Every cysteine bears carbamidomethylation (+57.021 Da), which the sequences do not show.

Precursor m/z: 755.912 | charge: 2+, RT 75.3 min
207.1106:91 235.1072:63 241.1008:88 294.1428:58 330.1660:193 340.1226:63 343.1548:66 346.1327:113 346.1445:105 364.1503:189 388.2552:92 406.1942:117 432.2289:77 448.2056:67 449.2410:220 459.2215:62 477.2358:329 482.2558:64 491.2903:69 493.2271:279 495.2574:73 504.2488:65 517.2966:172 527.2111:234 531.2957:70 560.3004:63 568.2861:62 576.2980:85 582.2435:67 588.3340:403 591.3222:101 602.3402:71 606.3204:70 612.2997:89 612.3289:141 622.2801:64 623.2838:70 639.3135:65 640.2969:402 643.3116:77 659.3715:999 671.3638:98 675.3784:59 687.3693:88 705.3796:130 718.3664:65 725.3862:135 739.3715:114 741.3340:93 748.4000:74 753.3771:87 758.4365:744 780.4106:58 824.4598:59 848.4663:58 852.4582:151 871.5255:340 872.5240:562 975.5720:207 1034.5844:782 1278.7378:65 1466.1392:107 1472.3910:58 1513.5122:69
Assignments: y4 388.2552; y5 +E 517.2966; y6 +A 588.3340; y7 +A 659.3715; y8 +V 758.4365; y9 +L 871.5255; y10 +Y 1034.5844; b2 +FS 235.1072; b3 +E 364.1503; b4 +L 477.2358; b5 +Y 640.2969; b6 +L 753.3771; b4-H2O 459.2215; b5-H2O 622.2801; a2 207.1106; a4 449.2410; a5 612.2997; a6 725.3862; int(SEL) 330.1660; int(ELY) 406.1942; int(SELY) 493.2271
Candidates:
* FSELYLVAAEAAVK, probability 99%
Formula: C71H111N15O21 | Monoisotopic mass: 1509.8079 Da | Taxon: Flavobacterium johnsoniae | Order not fixed by the main ion series: F1-S2, A11-K14

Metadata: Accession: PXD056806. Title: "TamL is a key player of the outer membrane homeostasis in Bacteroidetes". The sample was sourced from Flavobacterium johnsoniae. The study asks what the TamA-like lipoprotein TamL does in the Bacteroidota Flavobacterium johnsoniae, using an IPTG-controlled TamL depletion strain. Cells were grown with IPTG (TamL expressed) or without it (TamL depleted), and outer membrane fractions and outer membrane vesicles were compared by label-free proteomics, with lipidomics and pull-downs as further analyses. Proteins were cut into peptides with trypsin. Note that the instrument was timsTOF Pro.